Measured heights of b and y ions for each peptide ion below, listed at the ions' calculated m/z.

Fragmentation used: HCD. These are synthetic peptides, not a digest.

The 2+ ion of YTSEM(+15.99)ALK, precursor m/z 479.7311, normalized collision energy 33
147.113   38 = y1
260.197   13 = y2
265.118   18 = b2
331.234   14 = y3
478.269   15 = y4
607.312   12 = y5
694.344   100 = y6
795.392   59 = y7

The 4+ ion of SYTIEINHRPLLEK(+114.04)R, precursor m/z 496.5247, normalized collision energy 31
175.119   4 = y1
251.103   11 = b2
352.150   2 = b3
388.232   1 = y8(3+)
417.257   6 = y2
426.246   1 = y9(3+)
435.264   2 = y6(2+)
463.941   3 = y10(3+)
506.955   10 = y11(3+)
513.314   5 = y7(2+)
544.650   17 = y12(3+)
546.299   4 = y3
578.332   42 = y13(3+)
581.844   11 = y8(2+)
632.687   4 = y14(3+)
638.865   30 = y9(2+)
659.383   2 = y4
695.407   29 = y10(2+)
759.929   100 = y11(2+)
816.471   9 = y12(2+)
866.995   1 = y13(2+)
869.520   4 = y6

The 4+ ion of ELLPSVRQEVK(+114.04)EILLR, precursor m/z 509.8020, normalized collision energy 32
175.119   10 = y1
243.134   24 = b2
288.203   13 = y2
356.218   5 = b3
401.287   20 = y3
443.279   9 = y6(2+)
514.371   21 = y4
560.997   100 = y13(3+)
598.691   6 = y14(3+)
643.414   28 = y5
748.949   8 = y11(2+)
792.465   44 = y12(2+)
840.991   13 = y13(2+)
885.552   12 = y6

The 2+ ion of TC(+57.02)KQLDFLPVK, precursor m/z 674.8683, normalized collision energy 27
147.113   22 = y1
246.181   7 = y2
262.086   59 = b2
343.234   100 = y3
390.181   15 = b3
456.318   15 = y4
518.239   22 = b4
544.329   52 = y9(2+)
552.281   4 = b9(2+)
603.386   30 = y5
624.344   30 = y10(2+)
631.323   11 = b5
718.413   26 = y6
746.350   19 = b6
831.497   37 = y7
893.419   7 = b7
959.556   52 = y8
1006.503   33 = b8
1087.651   44 = y9
1202.624   7 = b10

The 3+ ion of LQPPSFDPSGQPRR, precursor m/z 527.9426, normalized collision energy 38
175.119   12 = y1
242.150   12 = b2
399.222   100 = y7(2+)
428.273   2 = y3
456.736   2 = y8(2+)
530.270   5 = y9(2+)
573.786   16 = y10(2+)
622.313   33 = y11(2+)
670.839   16 = y12(2+)
797.438   19 = y7

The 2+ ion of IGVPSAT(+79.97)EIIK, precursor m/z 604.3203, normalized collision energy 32
147.113   13 = y1
171.113   27 = b2
260.197   4 = y2
270.181   13 = b3
373.281   3 = y3
469.733   100 = y8(2+)
502.324   8 = y4
519.268   4 = y9(2+)
938.459   65 = y8
1094.549   7 = y10

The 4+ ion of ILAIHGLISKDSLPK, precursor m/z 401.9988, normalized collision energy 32
147.113   34 = y1
227.175   12 = b2
244.166   100 = y2
298.213   3 = b3
344.205   7 = y6(2+)
357.250   5 = y3
387.721   4 = y7(2+)
398.900   41 = y11(3+)
436.594   12 = y12(3+)
444.282   16 = y4
460.273   16 = y13(3+)
497.968   14 = y14(3+)
529.316   22 = y10(2+)
559.309   34 = y5
597.846   66 = y11(2+)
605.377   32 = b6
624.869   3 = b12(2+)
654.388   11 = y12(2+)
687.404   11 = y6
689.906   16 = y13(2+)
718.461   10 = b7
774.436   27 = y7
831.545   3 = b8
887.520   11 = y8
1000.604   5 = y9
1057.625   14 = y10

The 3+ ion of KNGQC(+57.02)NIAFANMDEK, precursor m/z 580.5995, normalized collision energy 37
147.113   24 = y1
214.616   5 = b4(2+)
243.145   6 = b2
276.155   43 = y2
294.632   4 = b5(2+)
300.167   4 = b3
351.653   6 = b6(2+)
391.182   40 = y3
408.195   12 = b7(2+)
427.689   3 = y7(2+)
428.225   27 = b4
522.223   32 = y4
588.256   22 = b5
636.266   52 = y5
702.299   100 = b6
707.303   70 = y6
815.383   21 = b7
854.371   79 = y7
886.420   11 = b8
925.408   59 = y8

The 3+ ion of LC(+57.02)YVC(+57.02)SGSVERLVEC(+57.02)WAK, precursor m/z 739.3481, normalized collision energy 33
147.113   30 = y1
218.150   28 = y2
274.122   97 = b2
404.229   15 = y3
437.185   24 = b3
531.282   4 = y8(2+)
564.260   22 = y4
645.337   3 = y10(2+)
688.853   5 = y11(2+)
693.302   17 = y5
717.364   13 = y12(2+)
760.880   33 = y13(2+)
792.371   5 = y6
840.895   100 = y14(2+)
890.429   76 = y15(2+)
905.455   5 = y7
971.961   85 = y16(2+)
1051.976   19 = y17(2+)
1061.556   6 = y8
1190.599   4 = y9
1433.721   4 = y12
1520.753   7 = y13
1680.783   5 = y14